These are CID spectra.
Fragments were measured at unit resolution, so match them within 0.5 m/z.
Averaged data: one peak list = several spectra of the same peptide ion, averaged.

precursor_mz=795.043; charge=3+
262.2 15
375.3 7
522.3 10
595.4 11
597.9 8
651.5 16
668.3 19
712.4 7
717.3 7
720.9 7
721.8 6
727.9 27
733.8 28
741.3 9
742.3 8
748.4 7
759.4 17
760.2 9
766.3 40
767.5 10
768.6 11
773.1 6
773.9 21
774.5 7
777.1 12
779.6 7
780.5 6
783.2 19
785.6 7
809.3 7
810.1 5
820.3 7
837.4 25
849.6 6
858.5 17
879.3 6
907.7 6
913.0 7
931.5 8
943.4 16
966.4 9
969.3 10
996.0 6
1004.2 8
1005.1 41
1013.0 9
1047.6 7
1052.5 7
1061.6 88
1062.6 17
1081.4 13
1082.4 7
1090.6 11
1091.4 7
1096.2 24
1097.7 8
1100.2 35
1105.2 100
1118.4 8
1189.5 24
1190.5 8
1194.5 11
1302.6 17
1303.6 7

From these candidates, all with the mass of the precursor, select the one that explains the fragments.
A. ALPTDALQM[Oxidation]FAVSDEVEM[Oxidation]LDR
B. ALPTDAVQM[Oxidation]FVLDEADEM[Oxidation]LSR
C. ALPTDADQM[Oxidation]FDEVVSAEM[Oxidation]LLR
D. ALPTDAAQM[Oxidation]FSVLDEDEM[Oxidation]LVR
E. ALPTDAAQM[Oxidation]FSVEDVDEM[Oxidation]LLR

B. b and y ions matched: 4 for A, 19 for B, 5 for C, 5 for D and 5 for E.

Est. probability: 0.99
Ion assignments: {"262.2": "y2", "375.3": "y3", "522.3": "y4", "595.4": "b11^2", "597.9": "y10^2", "668.3": "b7", "720.9": "y12^2", "766.3": "y6", "773.9": "b14^2", "809.3": "b15^2", "820.3": "y7-NH3", "837.4": "y7", "858.5": "y14^2", "931.5": "b17^2", "943.4": "b9 or y16^2", "966.4": "y8", "996.0": "b18-H2O^2", "1005.1": "b18^2", "1052.5": "b19-H2O^2", "1061.6": "b19^2", "1081.4": "y9", "1082.4": "y9+i", "1090.6": "b10", "1091.4": "b10+i", "1096.2": "b20-H2O^2", "1100.2": "y19^2", "1105.2": "b20^2", "1189.5": "b11", "1190.5": "b11+i", "1194.5": "y10", "1302.6": "b12", "1303.6": "b12+i"}